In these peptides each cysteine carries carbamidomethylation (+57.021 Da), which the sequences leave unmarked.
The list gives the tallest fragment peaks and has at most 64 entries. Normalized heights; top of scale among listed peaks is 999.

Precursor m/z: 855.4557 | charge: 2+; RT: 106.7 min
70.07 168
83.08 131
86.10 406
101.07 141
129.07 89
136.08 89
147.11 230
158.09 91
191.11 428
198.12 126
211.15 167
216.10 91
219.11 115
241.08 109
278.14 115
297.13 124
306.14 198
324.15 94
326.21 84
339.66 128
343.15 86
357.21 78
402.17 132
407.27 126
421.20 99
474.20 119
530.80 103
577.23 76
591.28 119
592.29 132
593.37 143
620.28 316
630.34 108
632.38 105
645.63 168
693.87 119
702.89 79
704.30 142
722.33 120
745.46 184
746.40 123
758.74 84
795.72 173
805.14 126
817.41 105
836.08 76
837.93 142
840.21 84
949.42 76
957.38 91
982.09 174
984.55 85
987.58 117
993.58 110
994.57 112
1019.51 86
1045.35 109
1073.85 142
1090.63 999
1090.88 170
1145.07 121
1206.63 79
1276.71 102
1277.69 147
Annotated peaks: immonium P = 70.07, immonium L/I = 86.10, immonium Q = 101.07, y1 = 147.11, a2 = 191.11, b3 = 306.14, y3 = 407.27, a5 = 592.29, b5 = 620.28, y10-NH3(2+) = 630.34, y11-H2O(2+) = 693.87, y11(2+) = 702.89, y6 = 745.46, y12(2+) = 746.40, y8 = 993.58, y9 = 1090.63, y10 = 1276.71
Top candidate: AFSQWPTFPQIFIK [very strong, 99%]
Elemental formula: C86H120N18O19
Intensity explained: 43%
Backbone bonds with an ion: 8 of 13
Protein: Monothiol glutaredoxin-S15 (L484_005131, W9QF66)
Neutral mass: 1708.897 Da

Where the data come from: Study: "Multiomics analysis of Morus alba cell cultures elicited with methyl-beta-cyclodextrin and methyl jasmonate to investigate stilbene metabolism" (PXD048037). organism=Morus alba. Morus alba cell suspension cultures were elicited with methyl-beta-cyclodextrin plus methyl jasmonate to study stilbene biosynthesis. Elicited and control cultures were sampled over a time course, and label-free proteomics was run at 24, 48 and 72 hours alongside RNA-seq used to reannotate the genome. The sample: material: suspension culture cells; extract: total protein, phenol extraction, tryptic digest. The protein sample was treated with trypsin for digestion. Which instrument and fragmentation? 6550 iFunnel Q-TOF LC/MS and CID.